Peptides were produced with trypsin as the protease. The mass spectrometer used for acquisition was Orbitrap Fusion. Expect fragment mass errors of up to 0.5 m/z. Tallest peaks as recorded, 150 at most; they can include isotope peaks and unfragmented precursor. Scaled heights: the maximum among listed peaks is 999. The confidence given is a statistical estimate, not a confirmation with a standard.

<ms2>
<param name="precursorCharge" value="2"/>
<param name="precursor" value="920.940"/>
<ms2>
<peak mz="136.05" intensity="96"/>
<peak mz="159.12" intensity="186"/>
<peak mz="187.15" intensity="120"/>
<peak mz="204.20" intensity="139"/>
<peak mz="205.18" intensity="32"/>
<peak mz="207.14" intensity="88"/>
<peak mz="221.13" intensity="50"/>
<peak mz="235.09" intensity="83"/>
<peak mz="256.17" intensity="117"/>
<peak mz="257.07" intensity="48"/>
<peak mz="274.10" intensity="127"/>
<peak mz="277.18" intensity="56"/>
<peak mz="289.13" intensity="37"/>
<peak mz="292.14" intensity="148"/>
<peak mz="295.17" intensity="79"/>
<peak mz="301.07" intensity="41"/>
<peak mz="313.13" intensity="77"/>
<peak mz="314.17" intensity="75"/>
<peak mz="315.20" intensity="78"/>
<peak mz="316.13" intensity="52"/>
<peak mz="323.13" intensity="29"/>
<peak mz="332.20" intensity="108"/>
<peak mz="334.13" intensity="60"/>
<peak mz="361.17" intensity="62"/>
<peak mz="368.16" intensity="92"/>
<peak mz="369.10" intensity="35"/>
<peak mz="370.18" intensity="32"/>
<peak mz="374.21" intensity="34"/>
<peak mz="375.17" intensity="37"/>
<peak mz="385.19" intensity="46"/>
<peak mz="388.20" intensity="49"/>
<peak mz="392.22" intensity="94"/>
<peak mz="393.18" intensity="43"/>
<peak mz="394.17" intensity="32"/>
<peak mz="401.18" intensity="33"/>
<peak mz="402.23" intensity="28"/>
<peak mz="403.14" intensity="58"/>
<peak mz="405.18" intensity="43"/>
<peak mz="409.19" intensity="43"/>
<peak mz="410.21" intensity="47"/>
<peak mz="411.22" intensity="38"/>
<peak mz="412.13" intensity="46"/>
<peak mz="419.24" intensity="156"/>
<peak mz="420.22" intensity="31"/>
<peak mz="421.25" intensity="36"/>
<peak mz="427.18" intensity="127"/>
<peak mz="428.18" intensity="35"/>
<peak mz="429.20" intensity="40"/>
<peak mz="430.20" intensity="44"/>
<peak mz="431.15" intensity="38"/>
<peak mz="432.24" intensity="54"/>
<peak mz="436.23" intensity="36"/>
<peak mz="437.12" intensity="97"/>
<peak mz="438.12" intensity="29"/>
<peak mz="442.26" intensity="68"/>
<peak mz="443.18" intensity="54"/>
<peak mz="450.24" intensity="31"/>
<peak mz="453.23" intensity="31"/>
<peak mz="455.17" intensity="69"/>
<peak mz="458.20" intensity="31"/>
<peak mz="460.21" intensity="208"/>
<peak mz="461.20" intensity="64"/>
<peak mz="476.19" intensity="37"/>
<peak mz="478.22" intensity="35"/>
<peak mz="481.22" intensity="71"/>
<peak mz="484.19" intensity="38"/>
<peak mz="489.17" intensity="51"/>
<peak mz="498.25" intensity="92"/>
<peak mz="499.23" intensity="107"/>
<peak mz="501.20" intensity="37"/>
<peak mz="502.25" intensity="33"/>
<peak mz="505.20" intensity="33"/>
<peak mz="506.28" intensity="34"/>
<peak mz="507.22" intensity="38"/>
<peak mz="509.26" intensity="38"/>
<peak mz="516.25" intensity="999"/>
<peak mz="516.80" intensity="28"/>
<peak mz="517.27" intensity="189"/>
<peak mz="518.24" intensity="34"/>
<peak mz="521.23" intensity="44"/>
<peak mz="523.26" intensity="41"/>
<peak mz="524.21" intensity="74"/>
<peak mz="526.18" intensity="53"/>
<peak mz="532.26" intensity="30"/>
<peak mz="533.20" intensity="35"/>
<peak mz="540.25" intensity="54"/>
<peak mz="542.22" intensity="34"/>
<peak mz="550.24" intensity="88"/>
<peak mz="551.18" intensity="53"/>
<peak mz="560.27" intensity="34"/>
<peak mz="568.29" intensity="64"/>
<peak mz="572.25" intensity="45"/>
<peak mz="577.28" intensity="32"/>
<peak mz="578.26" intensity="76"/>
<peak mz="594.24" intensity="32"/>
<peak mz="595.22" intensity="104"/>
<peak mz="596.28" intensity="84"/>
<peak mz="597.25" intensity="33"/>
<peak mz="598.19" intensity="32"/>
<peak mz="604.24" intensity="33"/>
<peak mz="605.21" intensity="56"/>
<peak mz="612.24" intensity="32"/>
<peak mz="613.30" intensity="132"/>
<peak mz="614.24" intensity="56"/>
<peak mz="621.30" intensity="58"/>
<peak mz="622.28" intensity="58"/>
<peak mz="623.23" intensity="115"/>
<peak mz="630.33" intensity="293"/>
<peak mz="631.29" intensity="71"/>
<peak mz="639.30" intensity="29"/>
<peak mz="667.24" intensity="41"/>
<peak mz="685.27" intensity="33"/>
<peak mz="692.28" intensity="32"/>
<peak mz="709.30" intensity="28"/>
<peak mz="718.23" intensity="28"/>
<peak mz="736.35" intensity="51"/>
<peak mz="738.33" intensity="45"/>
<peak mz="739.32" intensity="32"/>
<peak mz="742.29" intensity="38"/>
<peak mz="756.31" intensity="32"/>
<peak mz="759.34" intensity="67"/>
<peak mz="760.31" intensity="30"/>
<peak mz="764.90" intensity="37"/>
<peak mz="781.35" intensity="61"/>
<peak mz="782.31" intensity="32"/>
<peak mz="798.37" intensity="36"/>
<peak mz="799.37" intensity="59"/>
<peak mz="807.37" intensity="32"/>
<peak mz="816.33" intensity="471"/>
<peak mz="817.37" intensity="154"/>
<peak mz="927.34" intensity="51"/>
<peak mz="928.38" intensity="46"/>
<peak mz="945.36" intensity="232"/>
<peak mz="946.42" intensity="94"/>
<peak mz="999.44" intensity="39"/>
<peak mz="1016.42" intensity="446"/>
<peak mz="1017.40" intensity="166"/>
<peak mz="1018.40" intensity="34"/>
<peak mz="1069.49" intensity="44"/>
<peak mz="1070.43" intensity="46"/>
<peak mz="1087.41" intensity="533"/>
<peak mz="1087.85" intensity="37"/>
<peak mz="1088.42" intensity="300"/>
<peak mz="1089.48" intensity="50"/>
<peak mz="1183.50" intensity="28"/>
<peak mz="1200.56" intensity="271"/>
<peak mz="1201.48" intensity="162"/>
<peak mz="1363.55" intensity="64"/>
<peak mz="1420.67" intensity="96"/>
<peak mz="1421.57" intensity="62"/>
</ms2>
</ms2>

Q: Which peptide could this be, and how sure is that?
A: SVSFGYLAAEGENPSQGK 0.99

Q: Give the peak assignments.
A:
204.20	y(2)
332.20	y(3)
419.24	y(4)
516.25	y(5)
630.33	y(6)
759.34	y(7)
816.33	y(8)
945.36	y(9)
1016.42	y(10)
1087.41	y(11)
1200.56	y(12)
1363.55	y(13)
1420.67	y(14)
187.15	b(2)
274.10	b(3)
421.25	b(4)
478.22	b(5)
401.18	y(4)-H2O
498.25	y(5)-H2O
499.23	y(5)-NH3
612.24	y(6)-H2O
742.29	y(7)-NH3
798.37	y(8)-H2O
799.37	y(8)-NH3
999.44	y(10)-NH3
1069.49	y(11)-H2O
1070.43	y(11)-NH3
256.17	b(3)-H2O
403.14	b(4)-H2O
460.21	b(5)-H2O
623.23	b(6)-H2O
736.35	b(7)-H2O
807.37	b(8)-H2O
159.12	a(2)
450.24	a(5)
613.30	a(6) or y(6)-NH3
136.05	Y immonium
420.22	y(4) 13C
461.20	b(5)-H2O 13C
631.29	y(6) 13C
760.31	y(7) 13C
817.37	y(8) 13C
946.42	y(9) 13C
1017.40	y(10) 13C
1201.48	y(12) 13C
1421.57	y(14) 13C

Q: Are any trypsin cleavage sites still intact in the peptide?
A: Count: 0.

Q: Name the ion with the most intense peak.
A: m/z 516.25 = y(5); the last 5 residues (PSQGK), charge 1+.

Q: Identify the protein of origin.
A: Carbohydrate-selective porin OprB (Tery_1234, Q116J0), residues 403 to 420.

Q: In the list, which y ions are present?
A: y2, y3, y4, y5, y6, y7, y8, y9, y10, y11, y12, y13 and y14.